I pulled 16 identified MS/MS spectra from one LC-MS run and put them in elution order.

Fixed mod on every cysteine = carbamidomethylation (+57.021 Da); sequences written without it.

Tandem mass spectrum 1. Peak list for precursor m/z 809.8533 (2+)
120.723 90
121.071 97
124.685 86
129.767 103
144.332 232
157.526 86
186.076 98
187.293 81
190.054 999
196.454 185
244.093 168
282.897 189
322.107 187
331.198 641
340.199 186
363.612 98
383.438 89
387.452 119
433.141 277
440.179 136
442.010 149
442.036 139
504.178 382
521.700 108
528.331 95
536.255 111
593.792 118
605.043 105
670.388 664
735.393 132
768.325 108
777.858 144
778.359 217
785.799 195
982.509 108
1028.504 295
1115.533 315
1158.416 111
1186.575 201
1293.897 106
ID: [+42.0106]-M[+15.9949]DQASGGEDPNKPSK
Conf.: high
Mods: acetylation on the N-terminus and oxidation on M1
Calculated mass: 1617.6941 Da
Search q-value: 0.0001
Observed mass: 1617.692 Da
Peak labels: 190.05 b1 | 670.39 y6 | 331.20 y3 | 504.18 b4 | 1115.53 y11 | 1028.50 y10 | 433.14 b3 | 778.36 prec-CH4SO^2 isotope | 1186.58 y12 | 340.20 int PNK | 244.09 int DQ | 777.86 prec-CH4SO^2 | 440.18 b4-CH4SO | 593.79 y12^2

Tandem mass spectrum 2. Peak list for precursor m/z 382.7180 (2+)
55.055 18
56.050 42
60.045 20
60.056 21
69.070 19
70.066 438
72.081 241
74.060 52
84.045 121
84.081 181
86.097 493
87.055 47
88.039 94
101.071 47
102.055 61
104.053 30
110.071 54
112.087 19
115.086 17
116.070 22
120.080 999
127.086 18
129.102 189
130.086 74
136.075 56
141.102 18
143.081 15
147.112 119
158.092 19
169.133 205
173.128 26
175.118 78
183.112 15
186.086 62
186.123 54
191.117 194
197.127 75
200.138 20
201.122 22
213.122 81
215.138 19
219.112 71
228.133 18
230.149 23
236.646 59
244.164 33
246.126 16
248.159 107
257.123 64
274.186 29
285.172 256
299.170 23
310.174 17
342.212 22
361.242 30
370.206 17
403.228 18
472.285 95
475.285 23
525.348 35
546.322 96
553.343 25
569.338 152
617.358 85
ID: FAANITK
Conf.: very high
Mods: none
Calculated mass: 763.4228 Da
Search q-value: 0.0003
Observed mass: 763.421 Da
Peak labels: 120.08 Imm-F | 86.10 Imm-L/I | 191.12 a2 | 129.10 y1-H2O | 84.08 Imm-K-NH3 | 147.11 y1 | 248.16 y2 | 546.32 y5 | 617.36 y6 | 197.13 int IT-H2O | 130.09 y1-NH3 | 219.11 b2 | 257.12 int AAN | 186.09 int AN | 74.06 Imm-T | 87.06 Imm-N | 361.24 y3 | 299.17 int ANI | 475.29 y4 | 230.15 y2-H2O | 200.14 int NI-CO | 158.09 int AN-CO | 215.14 int IT | 228.13 int NI | 370.21 int AANI | 115.09 int AA-CO | 143.08 int AA

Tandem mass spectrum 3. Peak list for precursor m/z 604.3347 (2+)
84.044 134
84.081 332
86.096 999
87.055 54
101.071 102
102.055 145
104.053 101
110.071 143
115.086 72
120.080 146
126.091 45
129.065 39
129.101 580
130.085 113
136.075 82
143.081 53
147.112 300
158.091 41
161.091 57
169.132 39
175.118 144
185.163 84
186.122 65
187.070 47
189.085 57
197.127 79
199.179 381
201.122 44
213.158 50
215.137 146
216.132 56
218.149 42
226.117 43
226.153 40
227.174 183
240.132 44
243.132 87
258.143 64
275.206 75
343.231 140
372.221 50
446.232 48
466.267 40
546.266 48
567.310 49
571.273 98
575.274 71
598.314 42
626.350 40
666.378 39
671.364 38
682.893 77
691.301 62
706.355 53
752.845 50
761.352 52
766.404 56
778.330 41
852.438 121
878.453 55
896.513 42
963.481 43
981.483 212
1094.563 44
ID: LLEGEVYEKK
Conf.: very high
Mods: none
Calculated mass: 1206.6496 Da
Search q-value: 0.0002
Observed mass: 1206.655 Da
Peak labels: 86.10 Imm-L/I | 129.10 y1-H2O | 199.18 a2 | 84.08 Imm-K-NH3 | 147.11 y1 | 981.48 y8 | 227.17 b2 | 102.06 Imm-E | 84.04 Imm-E-H2O | 852.44 y7 | 130.09 y1-NH3 | 136.08 Imm-Y | 275.21 y2 | 567.31 y4 | 1094.56 y9 | 666.38 y5

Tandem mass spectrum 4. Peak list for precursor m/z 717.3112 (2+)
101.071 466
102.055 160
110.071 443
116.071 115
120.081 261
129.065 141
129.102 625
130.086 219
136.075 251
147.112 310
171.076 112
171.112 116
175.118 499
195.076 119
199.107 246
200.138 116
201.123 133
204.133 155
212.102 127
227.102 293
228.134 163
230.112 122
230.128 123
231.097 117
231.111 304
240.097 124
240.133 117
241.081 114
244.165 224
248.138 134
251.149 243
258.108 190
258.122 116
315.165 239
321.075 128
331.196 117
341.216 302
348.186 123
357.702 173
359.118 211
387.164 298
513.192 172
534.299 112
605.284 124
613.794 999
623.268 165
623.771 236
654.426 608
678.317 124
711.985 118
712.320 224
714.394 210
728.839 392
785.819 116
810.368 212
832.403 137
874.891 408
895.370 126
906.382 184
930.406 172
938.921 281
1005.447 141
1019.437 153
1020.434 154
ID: TSPEADDWSNPSK
Conf.: high
Mods: none
Calculated mass: 1432.6107 Da
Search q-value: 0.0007
Observed mass: 1432.608 Da
Peak labels: 129.10 y1-H2O | 147.11 y1 | 623.77 y11^2 isotope | 130.09 y1-NH3 | 930.41 y8-H2O | 623.27 y11^2 | 102.06 Imm-E | 1020.43 y9 isotope | 1019.44 y9 | 331.20 y3 | 171.08 b2-H2O

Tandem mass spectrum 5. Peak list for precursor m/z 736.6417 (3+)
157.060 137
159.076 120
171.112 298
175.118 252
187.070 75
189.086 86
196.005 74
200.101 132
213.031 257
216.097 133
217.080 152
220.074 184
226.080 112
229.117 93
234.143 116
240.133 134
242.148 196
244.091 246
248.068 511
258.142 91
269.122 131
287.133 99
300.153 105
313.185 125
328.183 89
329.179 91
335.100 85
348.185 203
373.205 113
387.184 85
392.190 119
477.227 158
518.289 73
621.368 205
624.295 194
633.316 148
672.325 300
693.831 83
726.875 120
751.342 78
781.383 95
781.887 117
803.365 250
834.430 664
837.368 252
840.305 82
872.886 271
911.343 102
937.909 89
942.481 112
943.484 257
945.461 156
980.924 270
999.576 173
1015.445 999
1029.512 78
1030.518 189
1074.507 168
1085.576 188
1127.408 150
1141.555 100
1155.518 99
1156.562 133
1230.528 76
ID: SCSEAGDDTEGHQPLFENSK
Conf.: very high
Mods: only the fixed ones
Calculated mass: 2206.9073 Da
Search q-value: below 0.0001
Observed mass: 2206.903 Da
Peak labels: 834.43 y7 | 248.07 b2 | 872.89 y16^2 | 980.92 y18^2 | 837.37 y15^2 | 244.09 int AGD | 348.19 y3 | 624.30 y5 | 220.07 a2 | 477.23 y4 | 945.46 y8-NH3 | 1156.56 y10 | 234.14 y2 | 335.10 b3 | 693.83 y12^2 | 751.34 y13^2

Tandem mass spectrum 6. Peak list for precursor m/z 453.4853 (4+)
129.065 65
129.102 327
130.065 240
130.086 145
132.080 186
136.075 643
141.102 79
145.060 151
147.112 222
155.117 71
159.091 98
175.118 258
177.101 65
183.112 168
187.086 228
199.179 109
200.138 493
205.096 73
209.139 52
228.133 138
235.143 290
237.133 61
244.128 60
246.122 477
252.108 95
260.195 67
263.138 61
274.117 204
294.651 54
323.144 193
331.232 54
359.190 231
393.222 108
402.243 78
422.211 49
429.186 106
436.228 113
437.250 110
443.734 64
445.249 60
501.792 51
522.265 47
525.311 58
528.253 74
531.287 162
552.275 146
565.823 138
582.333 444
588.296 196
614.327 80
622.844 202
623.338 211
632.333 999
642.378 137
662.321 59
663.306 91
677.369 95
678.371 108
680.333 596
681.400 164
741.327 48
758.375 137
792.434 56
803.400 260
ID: SGVYQHVSGSQVGGHAIK
Conf.: high
Mods: none
Calculated mass: 1809.9122 Da
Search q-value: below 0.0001
Observed mass: 1809.912 Da
Peak labels: 136.08 Imm-Y | 582.33 y6 | 129.10 y1-H2O | 147.11 y1 | 681.40 y7 | 145.06 b2 | 130.09 y1-NH3 | 663.31 b14-H2O^2 | 260.20 y2 | 244.13 b3 | 525.31 y5 | 792.43 y8-NH3 | 331.23 y3

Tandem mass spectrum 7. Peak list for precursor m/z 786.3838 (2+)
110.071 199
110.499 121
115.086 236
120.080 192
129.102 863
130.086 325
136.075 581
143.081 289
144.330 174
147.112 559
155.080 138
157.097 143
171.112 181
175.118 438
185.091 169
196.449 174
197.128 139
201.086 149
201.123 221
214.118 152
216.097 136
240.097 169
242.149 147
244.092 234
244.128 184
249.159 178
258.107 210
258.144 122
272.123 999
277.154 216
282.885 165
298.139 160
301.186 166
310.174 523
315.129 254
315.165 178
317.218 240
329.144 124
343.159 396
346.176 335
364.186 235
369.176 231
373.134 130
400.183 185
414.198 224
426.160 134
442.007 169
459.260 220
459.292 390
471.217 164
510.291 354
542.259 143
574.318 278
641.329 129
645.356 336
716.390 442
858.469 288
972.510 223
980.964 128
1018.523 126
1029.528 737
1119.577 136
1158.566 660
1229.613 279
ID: GDVAAEGNAAAADAAAVK
Conf.: very high
Mods: none
Calculated mass: 1570.7587 Da
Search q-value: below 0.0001
Observed mass: 1570.753 Da
Peak labels: 272.12 b3 | 129.10 y1-H2O | 1029.53 y12 | 1158.57 y13 | 147.11 y1 | 716.39 y8 | 343.16 b4 | 459.29 y5 | 645.36 y7 | 130.09 y1-NH3 | 858.47 y10 | 1229.61 y14 | 574.32 y6 | 317.22 y3 | 414.20 b5 | 972.51 y11 | 258.11 int AEG | 244.13 a3 | 315.17 a4 | 240.10 int AEG-H2O | 214.12 int AAA | 242.15 int VAA | 329.14 int AAEG

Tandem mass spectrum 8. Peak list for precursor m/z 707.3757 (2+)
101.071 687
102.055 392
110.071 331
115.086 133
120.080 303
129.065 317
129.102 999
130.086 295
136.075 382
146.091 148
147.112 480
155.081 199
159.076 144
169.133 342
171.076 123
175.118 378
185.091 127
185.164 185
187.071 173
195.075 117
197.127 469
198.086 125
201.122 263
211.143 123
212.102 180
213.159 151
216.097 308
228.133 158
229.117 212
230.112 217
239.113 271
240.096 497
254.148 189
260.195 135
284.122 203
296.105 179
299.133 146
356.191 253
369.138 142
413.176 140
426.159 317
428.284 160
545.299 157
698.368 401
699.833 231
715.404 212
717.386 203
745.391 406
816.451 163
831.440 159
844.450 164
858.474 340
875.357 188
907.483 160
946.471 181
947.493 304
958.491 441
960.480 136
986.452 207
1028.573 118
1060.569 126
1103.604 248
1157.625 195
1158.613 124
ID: QQEGLIQQLNSR
Conf.: high
Mods: none
Calculated mass: 1412.7372 Da
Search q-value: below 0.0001
Observed mass: 1412.737 Da
Peak labels: 101.07 a1 | 240.10 b2-NH3 | 745.39 y6 | 698.37 prec-H2O^2 | 102.06 Imm-E | 175.12 y1 | 858.47 y7 | 426.16 b4-NH3 | 239.11 b2-H2O | 356.19 int QLN | 1157.63 y10 | 369.14 b3-NH3 | 1028.57 y9

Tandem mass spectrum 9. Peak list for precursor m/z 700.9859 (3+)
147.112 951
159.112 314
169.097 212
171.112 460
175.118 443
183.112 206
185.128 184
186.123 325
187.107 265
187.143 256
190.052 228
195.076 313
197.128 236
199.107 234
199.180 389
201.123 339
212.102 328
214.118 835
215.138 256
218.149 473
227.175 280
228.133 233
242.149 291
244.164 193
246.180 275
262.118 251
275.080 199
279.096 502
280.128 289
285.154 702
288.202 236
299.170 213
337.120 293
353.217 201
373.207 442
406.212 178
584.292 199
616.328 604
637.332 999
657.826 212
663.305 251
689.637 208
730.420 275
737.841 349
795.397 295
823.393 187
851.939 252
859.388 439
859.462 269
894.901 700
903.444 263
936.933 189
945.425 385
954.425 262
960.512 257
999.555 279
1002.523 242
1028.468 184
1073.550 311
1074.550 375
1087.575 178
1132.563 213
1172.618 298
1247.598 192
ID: NPTANECFYRLEAEGMAK
Conf.: very high
Mods: only the fixed ones
Calculated mass: 2099.9405 Da
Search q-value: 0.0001
Observed mass: 2099.936 Da
Peak labels: 147.11 y1 | 285.15 a3 | 894.90 y15^2 | 218.15 y2 | 859.39 y14^2 | 945.43 y16^2 | 737.84 y12^2 | 201.12 y2-NH3 | 212.10 b2 | 195.08 b2-NH3 | 657.83 y11^2 | 584.29 y10^2 | 406.21 y4

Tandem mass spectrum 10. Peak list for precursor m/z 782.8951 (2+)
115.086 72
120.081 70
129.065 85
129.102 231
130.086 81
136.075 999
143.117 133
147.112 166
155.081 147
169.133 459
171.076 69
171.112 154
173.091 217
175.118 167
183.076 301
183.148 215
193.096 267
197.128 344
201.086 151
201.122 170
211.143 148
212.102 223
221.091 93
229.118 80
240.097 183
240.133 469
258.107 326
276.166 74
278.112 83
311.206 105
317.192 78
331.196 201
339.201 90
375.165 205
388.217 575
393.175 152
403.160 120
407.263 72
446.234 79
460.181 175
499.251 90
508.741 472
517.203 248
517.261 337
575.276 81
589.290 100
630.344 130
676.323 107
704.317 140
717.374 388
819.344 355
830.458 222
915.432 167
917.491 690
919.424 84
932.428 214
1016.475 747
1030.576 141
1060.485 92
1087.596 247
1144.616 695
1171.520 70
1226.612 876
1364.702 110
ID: EAGYGGLSLSIEGPSK
Conf.: very high
Mods: none
Calculated mass: 1563.7781 Da
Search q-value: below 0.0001
Observed mass: 1563.776 Da
Peak labels: 136.08 Imm-Y | 1144.62 y12 | 917.49 y9 | 388.22 y4 | 717.37 y7 | 517.26 y5 | 258.11 b3 | 183.08 b2-H2O | 193.10 int GY-CO | 517.20 b6-H2O | 1087.60 y11 | 129.10 y1-H2O | 830.46 y8 | 173.09 a2 | 331.20 y3 | 240.10 b3-H2O | 460.18 b5-H2O | 201.12 int LS | 147.11 y1 | 171.11 int GL | 201.09 b2 | 155.08 int GP | 1030.58 y10 | 143.12 int GL-CO | 630.34 y6 | 403.16 b4-H2O | 1364.70 y14 | 221.09 int GY | 499.25 y5-H2O | 129.07 int AG | 278.11 int GYG | 130.09 y1-NH3

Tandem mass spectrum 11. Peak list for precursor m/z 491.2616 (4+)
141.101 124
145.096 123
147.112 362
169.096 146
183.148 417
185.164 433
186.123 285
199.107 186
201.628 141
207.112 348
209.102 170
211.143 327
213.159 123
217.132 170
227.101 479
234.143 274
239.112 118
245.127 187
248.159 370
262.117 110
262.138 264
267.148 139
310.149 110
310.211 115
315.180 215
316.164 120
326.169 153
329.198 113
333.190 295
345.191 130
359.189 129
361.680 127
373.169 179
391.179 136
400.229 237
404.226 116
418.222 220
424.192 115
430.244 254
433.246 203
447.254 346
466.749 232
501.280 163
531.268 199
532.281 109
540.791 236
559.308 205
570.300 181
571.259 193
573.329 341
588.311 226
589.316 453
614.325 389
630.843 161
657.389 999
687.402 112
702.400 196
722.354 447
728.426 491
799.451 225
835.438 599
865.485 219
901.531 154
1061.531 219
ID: GKFPASFFNTHAPIAQTK
Conf.: very high
Mods: none
Calculated mass: 1961.0159 Da
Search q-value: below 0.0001
Observed mass: 1961.017 Da
Peak labels: 657.39 y6 | 728.43 y7 | 183.15 int PI-CO | 614.33 y11^2 | 248.16 y2 | 147.11 y1 | 207.11 b4-NH3^2 | 447.25 y4 | 211.14 int PI | 333.19 b3 | 186.12 b2 | 430.24 b4 | 540.79 y10^2 | 588.31 b6 | 865.49 y8 | 315.18 b3-H2O | 433.25 y8^2 | 245.13 int FP | 570.30 b6-H2O | 217.13 int FP-CO | 209.10 int HA | 501.28 b5 | 169.10 b2-NH3 | 359.19 y3-NH3 | 316.16 b3-NH3 | 239.11 int TH | 424.19 int NTHA | 329.20 y6^2 | 262.12 int FN | 310.15 int THA | 532.28 y10-NH3^2

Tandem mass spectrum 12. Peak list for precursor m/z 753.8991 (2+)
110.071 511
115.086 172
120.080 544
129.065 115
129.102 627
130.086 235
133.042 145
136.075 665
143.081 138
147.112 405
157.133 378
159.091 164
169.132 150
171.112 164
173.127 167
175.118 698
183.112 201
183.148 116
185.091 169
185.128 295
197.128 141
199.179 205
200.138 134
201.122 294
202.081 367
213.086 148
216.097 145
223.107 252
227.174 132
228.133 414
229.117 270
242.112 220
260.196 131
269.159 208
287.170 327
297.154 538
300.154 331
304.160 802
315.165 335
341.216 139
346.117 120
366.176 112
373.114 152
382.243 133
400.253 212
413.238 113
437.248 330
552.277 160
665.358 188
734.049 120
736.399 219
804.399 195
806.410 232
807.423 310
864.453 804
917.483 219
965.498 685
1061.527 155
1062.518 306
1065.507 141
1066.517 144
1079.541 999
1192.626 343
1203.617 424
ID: GGSLLNTGAALDYVR
Conf.: very high
Mods: none
Calculated mass: 1505.7838 Da
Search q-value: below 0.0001
Observed mass: 1505.784 Da
Peak labels: 1079.54 y10 | 864.45 y8 | 175.12 y1 | 965.50 y9 | 136.08 Imm-Y | 297.15 b4-H2O | 202.08 b3 | 1192.63 y11 | 315.17 b4 | 300.15 int ALD | 437.25 y3 | 287.17 a4 | 1062.52 y10-NH3 | 736.40 y6 | 665.36 y5 | 552.28 y4 | 1061.53 y10-H2O | 341.22 int LLN

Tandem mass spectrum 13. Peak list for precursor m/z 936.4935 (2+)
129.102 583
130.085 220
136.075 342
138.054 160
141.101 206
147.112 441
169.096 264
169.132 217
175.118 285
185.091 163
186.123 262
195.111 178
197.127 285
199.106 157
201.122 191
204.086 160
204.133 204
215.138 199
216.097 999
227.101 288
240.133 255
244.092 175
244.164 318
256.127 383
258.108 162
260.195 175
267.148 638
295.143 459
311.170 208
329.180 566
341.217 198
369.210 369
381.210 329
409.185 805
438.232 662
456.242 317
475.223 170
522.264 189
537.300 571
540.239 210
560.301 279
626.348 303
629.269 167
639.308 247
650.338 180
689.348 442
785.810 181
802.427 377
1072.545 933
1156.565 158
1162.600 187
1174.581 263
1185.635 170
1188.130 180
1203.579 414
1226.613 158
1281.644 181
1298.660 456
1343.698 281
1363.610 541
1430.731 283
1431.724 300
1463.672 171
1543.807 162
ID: SQILSGTLPQDELTELK
Conf.: high
Mods: none
Calculated mass: 1870.9888 Da
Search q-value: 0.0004
Observed mass: 1870.972 Da
Peak labels: 216.10 b2 | 1072.55 y9 | 129.10 y1-H2O | 329.18 b3 | 147.11 y1 | 369.21 int GTLP | 1431.72 y13 isotope | 1430.73 y13 | 1343.70 y12 | 130.09 y1-NH3 | 311.17 b3-H2O | 260.20 y2 | 1185.64 y10 | 1543.81 y14
Likely co-fragmented peptide: FFNVCGSQELEQDLGK [z=2] - 204.13 y2 | 295.14 b2 | 409.19 b3 | 560.30 y5 | 689.35 y6 | 802.43 y7 | 1203.58 y11 | 1363.61 y12

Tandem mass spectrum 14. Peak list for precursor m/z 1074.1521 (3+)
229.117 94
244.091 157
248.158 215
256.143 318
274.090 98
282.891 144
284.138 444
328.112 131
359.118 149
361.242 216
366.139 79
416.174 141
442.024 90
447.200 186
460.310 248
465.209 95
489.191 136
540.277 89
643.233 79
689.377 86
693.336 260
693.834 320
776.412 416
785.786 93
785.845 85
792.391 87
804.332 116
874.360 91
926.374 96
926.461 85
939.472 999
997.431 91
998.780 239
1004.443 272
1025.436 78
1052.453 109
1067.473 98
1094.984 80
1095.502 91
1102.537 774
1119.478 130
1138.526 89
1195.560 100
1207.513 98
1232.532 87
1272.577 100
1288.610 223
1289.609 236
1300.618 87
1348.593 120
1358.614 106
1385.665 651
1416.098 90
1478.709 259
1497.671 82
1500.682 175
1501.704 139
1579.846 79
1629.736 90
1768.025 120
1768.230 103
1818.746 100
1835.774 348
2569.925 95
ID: GSTNEDLDSLKESTNEDPWYYSNDVLTK
Conf.: very high
Mods: none
Calculated mass: 3219.4368 Da
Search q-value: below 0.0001
Observed mass: 3219.434 Da
Peak labels: 939.47 y8 | 1102.54 y9 | 1385.67 y11 | 284.14 int PW | 776.41 y7 | 1835.77 b17 | 693.83 y11^2 isotope | 256.14 int PW-CO | 693.34 y11^2 | 460.31 y4 | 1289.61 y10 isotope | 1288.61 y10 | 361.24 y3 | 248.16 y2 | 447.20 int PWY | 1500.68 y12 | 244.09 int NE | 359.12 int NED | 416.17 int SNDV | 489.19 b5 | 1358.61 b13-H2O | 1818.75 b17-NH3 | 229.12 int DL | 1629.74 y13 | 689.38 y6 | 1094.98 y18^2

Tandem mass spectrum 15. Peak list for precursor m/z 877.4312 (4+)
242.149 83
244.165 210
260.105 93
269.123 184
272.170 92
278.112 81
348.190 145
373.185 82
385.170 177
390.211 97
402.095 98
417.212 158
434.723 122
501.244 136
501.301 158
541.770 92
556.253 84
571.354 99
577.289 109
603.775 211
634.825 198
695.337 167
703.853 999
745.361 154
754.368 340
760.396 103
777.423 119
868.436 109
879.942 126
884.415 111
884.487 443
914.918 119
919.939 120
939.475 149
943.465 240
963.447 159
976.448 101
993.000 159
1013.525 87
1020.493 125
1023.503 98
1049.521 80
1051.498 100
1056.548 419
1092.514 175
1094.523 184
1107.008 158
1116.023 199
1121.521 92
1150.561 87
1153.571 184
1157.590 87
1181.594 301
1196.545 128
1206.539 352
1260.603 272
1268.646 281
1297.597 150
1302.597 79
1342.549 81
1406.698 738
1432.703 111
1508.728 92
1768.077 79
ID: DVPKPLSTDEALDSLSAGFMSSTTPAAGMQPEKK
Conf.: high
Mods: none
Calculated mass: 3505.6957 Da
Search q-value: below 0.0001
Observed mass: 3505.696 Da
Peak labels: 1056.55 y10 | 1116.02 b22-H2O^2 | 1153.57 b11 | 963.45 y19^2 | 501.30 y4 | 919.94 y18^2 | 1432.70 y14 | 884.42 y17^2 | 577.29 b11^2 | 760.40 y6 | 541.77 b10^2 | 1157.59 y11 | 242.15 y4-H2O^2

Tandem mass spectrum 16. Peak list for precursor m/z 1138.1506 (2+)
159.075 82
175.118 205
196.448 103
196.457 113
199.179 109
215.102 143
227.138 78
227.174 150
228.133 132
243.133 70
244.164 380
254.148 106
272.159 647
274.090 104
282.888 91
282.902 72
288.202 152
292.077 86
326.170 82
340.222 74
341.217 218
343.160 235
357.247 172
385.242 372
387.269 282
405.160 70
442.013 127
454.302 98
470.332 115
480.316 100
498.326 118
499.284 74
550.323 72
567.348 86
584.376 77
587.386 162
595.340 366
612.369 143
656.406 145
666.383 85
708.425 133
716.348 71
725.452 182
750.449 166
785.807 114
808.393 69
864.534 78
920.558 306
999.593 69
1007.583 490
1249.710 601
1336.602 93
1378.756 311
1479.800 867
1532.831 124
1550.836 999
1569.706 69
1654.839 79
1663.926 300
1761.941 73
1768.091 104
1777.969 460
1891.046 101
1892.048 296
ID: TGIILNLATELESGLYTVVLR
Conf.: very high
Mods: none
Calculated mass: 2274.2835 Da
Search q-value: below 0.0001
Observed mass: 2274.287 Da
Peak labels: 1550.84 y14 | 1479.80 y13 | 272.16 b3 | 1249.71 y11 | 1007.58 y9 | 1777.97 y16 | 244.16 a3 | 385.24 b4 | 595.34 b6-NH3 | 1378.76 y12 | 920.56 y8 | 1663.93 y15 | 387.27 y3 | 341.22 int ILN | 175.12 y1 | 725.45 b7 | 357.25 a4 | 750.45 y6 | 587.39 y5 | 288.20 y2 | 227.17 int II | 612.37 b6 | 708.43 b7-NH3 | 228.13 int LN | 1532.83 y14-H2O | 498.33 b5 | 470.33 a5 | 199.18 int II-CO | 254.15 b3-H2O | 1891.05 y17 | 480.32 b5-H2O | 454.30 int IILN | 159.08 b2 | 584.38 a6 | 243.13 int EL

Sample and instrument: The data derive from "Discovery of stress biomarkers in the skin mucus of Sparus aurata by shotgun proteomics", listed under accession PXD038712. Organism(s): Sparus aurata. Conditions of this sample: material: skin mucus; treatment: hypoxia. The digest was prepared with trypsin. Recorded on Q Exactive.